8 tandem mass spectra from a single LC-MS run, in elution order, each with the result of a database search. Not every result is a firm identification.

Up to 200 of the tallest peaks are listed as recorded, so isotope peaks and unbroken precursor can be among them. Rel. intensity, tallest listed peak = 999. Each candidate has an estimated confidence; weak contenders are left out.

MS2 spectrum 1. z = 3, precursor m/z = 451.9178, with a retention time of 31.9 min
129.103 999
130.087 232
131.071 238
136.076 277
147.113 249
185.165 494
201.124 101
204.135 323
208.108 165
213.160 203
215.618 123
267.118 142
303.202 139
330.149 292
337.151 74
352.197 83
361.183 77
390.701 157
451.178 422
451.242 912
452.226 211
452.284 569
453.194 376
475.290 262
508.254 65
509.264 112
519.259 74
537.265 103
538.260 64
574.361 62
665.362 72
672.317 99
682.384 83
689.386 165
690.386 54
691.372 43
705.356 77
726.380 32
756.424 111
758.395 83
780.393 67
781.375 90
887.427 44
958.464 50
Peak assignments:
  147.113 y1 +K
  204.135 y2 +G
  303.202 y3 +V
  475.290 y5 +AT
  574.361 y6 +V
  689.386 y7 +D
  537.265 b5
  665.362 b6 +K
  780.393 b7 +D
  390.701 b7++
  129.103 y1-H2O
  130.087 y1-NH3
  208.108 b2-H2O
  337.151 b3-H2O
  519.259 b5-H2O
  690.386 y7 iso1
Shortlist:
1. QPELS(-18.01)KDVATVGK 50%
2. QPE(-18.01)LSKDVATVGK 35%
3. another sequence or form 15%

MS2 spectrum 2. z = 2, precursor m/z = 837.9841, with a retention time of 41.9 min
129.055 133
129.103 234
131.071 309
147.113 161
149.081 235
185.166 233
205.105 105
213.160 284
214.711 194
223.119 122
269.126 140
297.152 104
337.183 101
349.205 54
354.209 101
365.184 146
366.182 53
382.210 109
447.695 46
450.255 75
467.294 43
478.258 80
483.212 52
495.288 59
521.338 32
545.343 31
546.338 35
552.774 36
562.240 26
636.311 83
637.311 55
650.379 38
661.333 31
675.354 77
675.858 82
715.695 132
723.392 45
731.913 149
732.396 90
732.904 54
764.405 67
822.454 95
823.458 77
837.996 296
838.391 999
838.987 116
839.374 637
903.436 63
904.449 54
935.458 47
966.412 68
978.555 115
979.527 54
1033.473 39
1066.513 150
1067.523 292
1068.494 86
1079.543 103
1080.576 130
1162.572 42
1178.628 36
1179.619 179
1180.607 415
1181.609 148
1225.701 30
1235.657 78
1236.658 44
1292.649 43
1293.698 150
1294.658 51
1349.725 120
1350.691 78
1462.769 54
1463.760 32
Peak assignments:
  147.113 y1 +K
  349.205 y3 +TT
  450.255 y4 +T
  636.311 y6 +GE
  764.405 y7 +K
  978.555 y9 +TL
  1235.657 y11 +GK(+72.02)
  1349.725 y12 +N
  675.354 y12++
  731.913 y13++ +I
  213.160 b2 +LV
  1225.701 b11
  129.103 y1-H2O
  723.392 y13-NH3++
  185.166 a2
  637.311 y6 iso1
  675.858 y12++ iso1
  1236.658 y11 iso1
Shortlist:
1. LVINGK(+72.02)TLKGETTTK 70%
2. another sequence or form 30%

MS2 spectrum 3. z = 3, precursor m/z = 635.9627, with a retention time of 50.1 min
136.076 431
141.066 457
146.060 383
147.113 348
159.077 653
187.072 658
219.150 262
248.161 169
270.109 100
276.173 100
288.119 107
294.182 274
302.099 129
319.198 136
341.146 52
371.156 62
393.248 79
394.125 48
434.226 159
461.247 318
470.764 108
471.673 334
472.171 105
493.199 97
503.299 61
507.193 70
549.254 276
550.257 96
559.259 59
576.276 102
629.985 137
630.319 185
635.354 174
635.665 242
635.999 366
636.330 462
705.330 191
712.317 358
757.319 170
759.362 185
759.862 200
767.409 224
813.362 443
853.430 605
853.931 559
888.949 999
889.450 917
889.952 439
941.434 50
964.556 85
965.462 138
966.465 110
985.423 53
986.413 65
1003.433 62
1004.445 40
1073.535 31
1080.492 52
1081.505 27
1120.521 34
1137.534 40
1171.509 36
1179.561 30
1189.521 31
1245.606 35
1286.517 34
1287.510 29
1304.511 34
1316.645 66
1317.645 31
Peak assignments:
  147.113 y1 +K
  294.182 y2 +F
  393.248 y3 +V
  964.556 y9
  559.259 y10++ +D(+37.95)
  759.362 y14++
  187.072 b2 +GE
  288.119 b3 +T
  757.319 b15++
  276.173 y2-H2O
  270.109 b3-H2O
  371.156 b4-H2O
  159.077 a2
  759.862 y14++ iso1
Shortlist:
1. GETTTEAVDAATAEKVFK and a calcium ion in place of two protons (+37.947 Da), position not fixed by the fragments 40%
2. another sequence or form 60%

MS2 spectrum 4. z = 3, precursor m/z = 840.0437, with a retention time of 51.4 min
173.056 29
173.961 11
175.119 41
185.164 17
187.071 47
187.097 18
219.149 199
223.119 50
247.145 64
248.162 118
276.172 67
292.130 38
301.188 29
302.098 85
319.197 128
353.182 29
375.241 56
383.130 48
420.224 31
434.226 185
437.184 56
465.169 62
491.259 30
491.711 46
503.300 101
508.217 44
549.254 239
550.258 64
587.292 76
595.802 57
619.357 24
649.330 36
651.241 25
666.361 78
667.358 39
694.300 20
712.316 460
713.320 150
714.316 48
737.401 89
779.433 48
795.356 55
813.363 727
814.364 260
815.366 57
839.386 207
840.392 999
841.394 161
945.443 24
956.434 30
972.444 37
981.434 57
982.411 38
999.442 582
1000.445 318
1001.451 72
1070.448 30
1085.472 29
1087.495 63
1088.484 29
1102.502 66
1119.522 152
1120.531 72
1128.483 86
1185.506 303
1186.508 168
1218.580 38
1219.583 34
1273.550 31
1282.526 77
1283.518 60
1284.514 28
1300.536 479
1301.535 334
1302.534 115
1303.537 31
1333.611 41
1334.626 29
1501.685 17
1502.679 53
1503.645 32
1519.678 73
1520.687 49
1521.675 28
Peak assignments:
  248.162 y2 +TK
  319.197 y3 +A
  434.226 y4 +D
  549.254 y5 +D
  712.316 y6 +Y
  813.363 y7 +T
  999.442 y8 +W
  1128.483 y9 +E
  1185.506 y10 +G
  1300.536 y11 +D
  247.145 b2 +VF
  375.241 b3 +K
  503.300 b4 +Q
  666.361 b5 +Y
  737.401 b6 +A
  1119.522 b10
  1218.580 b11 +V
  1333.611 b12 +D
  1519.678 b14 +GE
  301.188 y3-H2O
  694.300 y6-H2O
  795.356 y7-H2O
  981.434 y8-H2O
  982.411 y8-NH3
  491.711 y8-NH3++
  1282.526 y11-H2O
  649.330 b5-NH3
  1102.502 b10-NH3
  1501.685 b14-H2O
  219.149 a2
  173.056 internal DG
  187.071 internal GE
  276.172 internal FK
  292.130 internal QY
  302.098 internal DGE
  383.130 internal ND(-18.01)NG
  420.224 internal KQY
  491.259 internal KQYA
  550.258 y5 iso1
  713.320 y6 iso1
  814.364 y7 iso1
  815.366 y7 iso2
  1000.445 y8 iso1
  1001.451 y8 iso2
  1120.531 b10 iso1
  1186.508 y10 iso1
  1219.583 b11 iso1
  1301.535 y11 iso1
  1302.534 y11 iso2
  1303.537 y11 iso3
  1520.687 b14 iso1
Shortlist:
1. VFKQYAND(-18.01)NGVDGEWTYDDATK 85%
2. another sequence or form 15%
Elemental formula: C112H156N28O39
Precursor mass error: +0.3 ppm

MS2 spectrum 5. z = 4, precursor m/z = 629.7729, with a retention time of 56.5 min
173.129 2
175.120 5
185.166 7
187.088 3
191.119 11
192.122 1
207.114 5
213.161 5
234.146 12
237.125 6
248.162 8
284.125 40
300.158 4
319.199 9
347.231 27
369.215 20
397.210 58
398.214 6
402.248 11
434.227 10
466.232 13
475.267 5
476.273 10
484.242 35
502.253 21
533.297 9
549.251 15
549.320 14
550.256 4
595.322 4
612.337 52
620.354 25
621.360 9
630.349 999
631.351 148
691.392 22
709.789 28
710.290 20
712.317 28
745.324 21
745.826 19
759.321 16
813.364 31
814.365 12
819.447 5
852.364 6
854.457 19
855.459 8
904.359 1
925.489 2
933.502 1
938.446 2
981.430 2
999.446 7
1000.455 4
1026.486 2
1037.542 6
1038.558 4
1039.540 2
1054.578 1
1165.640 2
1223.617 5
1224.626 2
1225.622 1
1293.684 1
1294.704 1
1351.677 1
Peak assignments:
  248.162 y2 +TK
  319.199 y3 +A
  434.227 y4 +D
  549.251 y5 +D
  712.317 y6 +Y
  813.364 y7 +T
  999.446 y8 +W
  904.359 y16++
  475.267 b4
  938.446 b8
  709.789 b13++
  759.321 b14++ +V
  852.364 b15++ +W
  981.430 y8-H2O
  191.119 a2
  192.122 a2 iso1
  550.256 y5 iso1
  710.290 b13++ iso1
  814.365 y7 iso1
  1000.455 y8 iso1
Shortlist:
1. AFKQYANDNGVDGVWTYDDATK and a calcium ion in place of two protons (+37.947 Da), position not fixed by the fragments 90%

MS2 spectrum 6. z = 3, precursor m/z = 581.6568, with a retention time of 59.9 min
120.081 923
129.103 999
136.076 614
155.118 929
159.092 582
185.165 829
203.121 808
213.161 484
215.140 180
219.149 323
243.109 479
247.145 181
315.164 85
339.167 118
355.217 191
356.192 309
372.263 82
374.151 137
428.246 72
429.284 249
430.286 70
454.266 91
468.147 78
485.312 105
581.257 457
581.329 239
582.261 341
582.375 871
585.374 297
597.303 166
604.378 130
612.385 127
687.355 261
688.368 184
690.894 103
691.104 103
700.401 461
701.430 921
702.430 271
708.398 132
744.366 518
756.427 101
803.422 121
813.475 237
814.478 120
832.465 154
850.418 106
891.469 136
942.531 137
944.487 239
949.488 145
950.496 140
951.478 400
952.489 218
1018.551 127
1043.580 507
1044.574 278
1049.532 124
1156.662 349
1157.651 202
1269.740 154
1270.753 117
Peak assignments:
  372.263 y3 +PKK
  429.284 y4 +G
  585.374 y6 +GV
  700.401 y7 +D
  813.475 y8 +I
  942.531 y9 +E
  1043.580 y10 +T
  1156.662 y11 +L
  1269.740 y12 +L
  756.427 y14++ +NQ
  129.103 y1-H2O
  690.894 y13-NH3++
  203.121 a2
  581.329 precursor+++
  356.192 internal NQL
  374.151 internal MNQ
  430.286 y4 iso1
  814.478 y8 iso1
  1270.753 y12 iso1
Shortlist:
1. VMNQLLTEIDGVGPKK at M+1 99%
Elemental formula: C76H132N20O24S

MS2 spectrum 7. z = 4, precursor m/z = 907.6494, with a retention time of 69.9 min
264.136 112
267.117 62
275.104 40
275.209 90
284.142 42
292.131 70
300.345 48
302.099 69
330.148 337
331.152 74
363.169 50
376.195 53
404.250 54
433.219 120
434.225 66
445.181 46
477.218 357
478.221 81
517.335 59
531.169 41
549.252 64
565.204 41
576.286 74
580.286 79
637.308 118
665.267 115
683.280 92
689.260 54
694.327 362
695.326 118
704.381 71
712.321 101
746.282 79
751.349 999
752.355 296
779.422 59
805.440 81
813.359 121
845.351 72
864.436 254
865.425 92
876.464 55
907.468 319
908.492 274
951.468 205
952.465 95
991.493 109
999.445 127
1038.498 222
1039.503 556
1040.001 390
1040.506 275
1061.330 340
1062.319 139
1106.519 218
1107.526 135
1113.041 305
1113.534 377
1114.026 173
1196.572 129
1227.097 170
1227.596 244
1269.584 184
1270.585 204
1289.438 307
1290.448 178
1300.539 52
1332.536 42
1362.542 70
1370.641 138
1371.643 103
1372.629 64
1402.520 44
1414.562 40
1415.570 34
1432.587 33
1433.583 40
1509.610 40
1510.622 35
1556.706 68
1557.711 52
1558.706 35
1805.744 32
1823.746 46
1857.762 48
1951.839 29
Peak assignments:
  275.209 y2 +KK
  404.250 y3 +E
  517.335 y4 +L
  1039.503 y19++
  1113.041 y20++ +F
  1227.097 y22++ +DL
  1061.330 b11
  1289.438 b13 +ID
  1402.520 b14 +L
  1040.001 y19++ iso1
  1040.506 y19++ iso2
  1113.534 y20++ iso1
  1114.026 y20++ iso2
  1227.596 y22++ iso1
  1290.448 b13 iso1
Shortlist:
1. AAGGDDDDDNDIDLFGDDDDNTKDSASNLLLEKK at M+1 60%
2. another sequence or form 40%

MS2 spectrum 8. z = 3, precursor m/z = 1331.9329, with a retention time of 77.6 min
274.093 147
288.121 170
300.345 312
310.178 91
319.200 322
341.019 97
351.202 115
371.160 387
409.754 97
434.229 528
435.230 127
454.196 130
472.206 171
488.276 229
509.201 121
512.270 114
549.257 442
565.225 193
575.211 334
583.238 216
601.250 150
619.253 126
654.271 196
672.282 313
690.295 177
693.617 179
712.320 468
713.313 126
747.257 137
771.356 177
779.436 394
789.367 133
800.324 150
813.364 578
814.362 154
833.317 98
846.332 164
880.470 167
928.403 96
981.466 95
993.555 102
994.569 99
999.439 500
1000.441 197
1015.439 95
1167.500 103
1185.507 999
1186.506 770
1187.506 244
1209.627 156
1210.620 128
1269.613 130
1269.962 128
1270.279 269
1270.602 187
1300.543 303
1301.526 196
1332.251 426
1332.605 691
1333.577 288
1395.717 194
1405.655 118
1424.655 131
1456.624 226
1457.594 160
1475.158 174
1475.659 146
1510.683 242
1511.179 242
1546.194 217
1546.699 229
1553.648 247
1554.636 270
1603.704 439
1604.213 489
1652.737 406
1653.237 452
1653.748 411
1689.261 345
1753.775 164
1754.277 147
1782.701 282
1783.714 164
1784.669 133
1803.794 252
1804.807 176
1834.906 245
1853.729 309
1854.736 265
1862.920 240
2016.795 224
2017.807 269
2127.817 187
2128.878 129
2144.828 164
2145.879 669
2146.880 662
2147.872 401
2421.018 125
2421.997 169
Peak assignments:
  319.200 y3 +ATK
  434.229 y4 +D
  549.257 y5 +D
  712.320 y6 +Y
  813.364 y7 +T
  999.439 y8 +W
  1185.507 y10 +GE
  1300.543 y11 +D
  1456.624 y13 +GV
  1553.648 y14 +N(-17.03)
  1782.701 y16 +ND
  1853.729 y17 +A
  2016.795 y18 +Y
  2144.828 y19 +Q
  1652.737 y30++
  288.121 b3 +GET
  619.253 b6 +TTE
  690.295 b7 +A
  789.367 b8 +V
  1167.500 y10-H2O
  2127.817 y19-NH3
  371.160 b4-H2O
  472.206 b5-H2O
  601.250 b6-H2O
  672.282 b7-H2O
  771.356 b8-H2O
  1424.655 b28-H2O++
  435.230 y4 iso1
  814.362 y7 iso1
  1000.441 y8 iso1
  1186.506 y10 iso1
  1187.506 y10 iso2
  1653.237 y30++ iso1
  1653.748 y30++ iso2
  1783.714 y16 iso1
  1854.736 y17 iso1
  2017.807 y18 iso1
Shortlist:
1. GETTTEAVDAATAEKVFKQYANDN(-17.03)GVDGEWTYDDATK 60%
2. GETTTEAVDAATAEKVFKQYAN(-17.03)DNGVDGEWTYDDATK 10%
3. another sequence or form 30%

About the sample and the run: Sample: Plasmodium falciparum 3D7. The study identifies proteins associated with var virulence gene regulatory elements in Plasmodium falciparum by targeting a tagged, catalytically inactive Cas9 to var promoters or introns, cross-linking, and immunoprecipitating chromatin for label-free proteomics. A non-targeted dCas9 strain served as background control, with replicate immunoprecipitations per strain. Conditions of this sample: strain: 3D7. Proteolysis: trypsin. How were the spectra acquired? On Q Exactive HF-X, using HCD.